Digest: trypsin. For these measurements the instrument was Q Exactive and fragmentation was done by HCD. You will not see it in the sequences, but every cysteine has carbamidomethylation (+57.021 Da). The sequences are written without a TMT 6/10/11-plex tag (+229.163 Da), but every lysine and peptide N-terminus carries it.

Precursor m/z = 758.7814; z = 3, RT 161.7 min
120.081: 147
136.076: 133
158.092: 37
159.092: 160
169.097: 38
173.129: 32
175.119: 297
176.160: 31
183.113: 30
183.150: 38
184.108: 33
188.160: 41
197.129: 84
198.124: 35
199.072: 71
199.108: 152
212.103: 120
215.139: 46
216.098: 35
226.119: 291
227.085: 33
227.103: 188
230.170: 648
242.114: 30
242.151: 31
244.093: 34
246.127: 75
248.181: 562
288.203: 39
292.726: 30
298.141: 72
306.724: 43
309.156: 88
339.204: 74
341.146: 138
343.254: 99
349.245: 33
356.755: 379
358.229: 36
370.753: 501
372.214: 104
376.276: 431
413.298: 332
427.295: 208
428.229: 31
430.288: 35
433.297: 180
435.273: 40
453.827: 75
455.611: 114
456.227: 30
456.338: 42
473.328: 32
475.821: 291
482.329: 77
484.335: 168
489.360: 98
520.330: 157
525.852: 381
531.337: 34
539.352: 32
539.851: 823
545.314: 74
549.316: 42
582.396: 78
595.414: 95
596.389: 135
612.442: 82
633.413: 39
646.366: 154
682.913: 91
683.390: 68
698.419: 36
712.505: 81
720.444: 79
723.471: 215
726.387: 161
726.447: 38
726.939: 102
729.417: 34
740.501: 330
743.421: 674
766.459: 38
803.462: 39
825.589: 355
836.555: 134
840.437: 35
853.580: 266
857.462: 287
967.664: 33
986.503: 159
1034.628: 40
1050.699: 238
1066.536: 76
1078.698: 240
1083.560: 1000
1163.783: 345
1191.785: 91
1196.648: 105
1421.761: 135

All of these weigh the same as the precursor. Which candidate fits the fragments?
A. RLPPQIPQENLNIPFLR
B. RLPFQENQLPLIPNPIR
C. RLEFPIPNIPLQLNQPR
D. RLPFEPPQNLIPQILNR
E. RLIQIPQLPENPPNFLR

Answer: E, RLIQIPQLPENPPNFLR. Matched ions (b and y): 3 for A, 2 for B, 1 for C, 1 for D and 24 for E.

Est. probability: 98%
Peak identities:
175.119 → y1
288.203 → y2
435.273 → y3
549.316 → y4
646.366 → y5
743.421 → y6
372.214 → y6^2
857.462 → y7
986.503 → y8
1083.560 → y9
1196.648 → y10
1421.761 → y12
612.442 → b3
306.724 → b3^2
740.501 → b4
370.753 → b4^2
853.580 → b5
427.295 → b5^2
475.821 → b6^2
1078.698 → b7
539.851 → b7^2
1191.785 → b8
596.389 → b8^2
766.459 → b11^2
158.092 → y1-NH3
726.387 → y6-NH3
840.437 → y7-NH3
1066.536 → y9-NH3
482.329 → b2-NH3
595.414 → b3-NH3
723.471 → b4-NH3
836.555 → b5-NH3
531.337 → b7-NH3^2
712.505 → a4
825.589 → a5
1050.699 → a7
1163.783 → a8
184.108 → internal NP-CO
198.124 → internal PQ-CO
199.108 → internal PE-CO
212.103 → internal NP
216.098 → internal EN-CO
226.119 → internal PQ
227.103 → internal PE
242.151 → internal IQ
244.093 → internal EN
309.156 → internal NPP
339.204 → internal QIP
341.146 → internal PEN
456.227 → internal PPNF
120.081 → immonium F
230.170 → intact tag